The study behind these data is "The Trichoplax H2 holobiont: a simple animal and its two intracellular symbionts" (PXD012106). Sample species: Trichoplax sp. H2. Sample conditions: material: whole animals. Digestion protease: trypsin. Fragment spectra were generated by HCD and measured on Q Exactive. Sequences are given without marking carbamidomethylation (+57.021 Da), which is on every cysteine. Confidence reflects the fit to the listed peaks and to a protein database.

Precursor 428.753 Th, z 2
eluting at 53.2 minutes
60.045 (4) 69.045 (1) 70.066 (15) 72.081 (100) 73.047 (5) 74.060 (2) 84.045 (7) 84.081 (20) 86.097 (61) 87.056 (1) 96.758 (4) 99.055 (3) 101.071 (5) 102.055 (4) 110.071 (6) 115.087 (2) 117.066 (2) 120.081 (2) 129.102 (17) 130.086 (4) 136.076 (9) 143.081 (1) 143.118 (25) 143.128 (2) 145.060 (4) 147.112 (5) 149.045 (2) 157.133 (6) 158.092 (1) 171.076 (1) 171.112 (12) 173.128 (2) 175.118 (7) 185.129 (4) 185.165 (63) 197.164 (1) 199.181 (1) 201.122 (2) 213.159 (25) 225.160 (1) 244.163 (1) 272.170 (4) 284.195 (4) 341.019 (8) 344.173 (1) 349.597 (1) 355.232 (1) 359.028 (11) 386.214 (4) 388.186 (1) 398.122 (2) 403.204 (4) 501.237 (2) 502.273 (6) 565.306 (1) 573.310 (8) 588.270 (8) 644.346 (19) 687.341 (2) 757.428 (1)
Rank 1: VLAAVNNR
Conf.: 99%
Modifications: none | Elemental formula: C36H65N13O11 | Calculated monoisotopic mass: 855.4926 Da | Backbone bonds with an ion: 6 of 7 | Residues whose order the peaks leave open: none
Annotated peaks:
* 72.081 = imm V
* 86.097 = imm L/I
* 87.056 = imm N
* 115.087 = internal-AA-CO
* 143.081 = internal-AA
* 143.118 = internal-AV-CO
* 157.133 = internal-LA-CO
* 158.092 = y1-NH3
* 171.112 = internal-AV
* 175.118 = y1
* 185.129 = internal-LA
* 185.165 = a2
* 213.159 = b2
* 284.195 = b3
* 355.232 = b4
* 403.204 = y3
* 502.273 = y4
* 573.310 = y5
* 644.346 = y6
* 757.428 = y7